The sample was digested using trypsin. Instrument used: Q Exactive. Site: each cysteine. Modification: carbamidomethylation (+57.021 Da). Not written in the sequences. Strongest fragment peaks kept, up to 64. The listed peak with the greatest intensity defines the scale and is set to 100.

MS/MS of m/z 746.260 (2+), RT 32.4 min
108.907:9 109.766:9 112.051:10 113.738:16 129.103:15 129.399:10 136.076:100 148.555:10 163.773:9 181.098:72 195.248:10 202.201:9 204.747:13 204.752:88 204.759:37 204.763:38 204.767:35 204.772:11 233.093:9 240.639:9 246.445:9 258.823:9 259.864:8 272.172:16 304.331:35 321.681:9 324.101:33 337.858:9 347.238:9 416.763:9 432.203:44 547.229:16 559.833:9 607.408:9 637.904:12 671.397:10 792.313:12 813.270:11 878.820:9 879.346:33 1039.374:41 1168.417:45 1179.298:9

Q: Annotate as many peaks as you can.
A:
| m/z | ion |
|---|---|
| 272.172 | y2 +PR |
| 432.203 | y3 +C |
| 547.229 | y4 +D |
| 792.313 | y6 +NM |
| 879.346 | y7 +S |
| 1039.374 | y8 +C |
| 1168.417 | y9 +E |
| 324.101 | b2 +YC |
| 136.076 | imm Y |

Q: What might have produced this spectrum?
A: YCECSNMDCPR
Assignment confidence: very high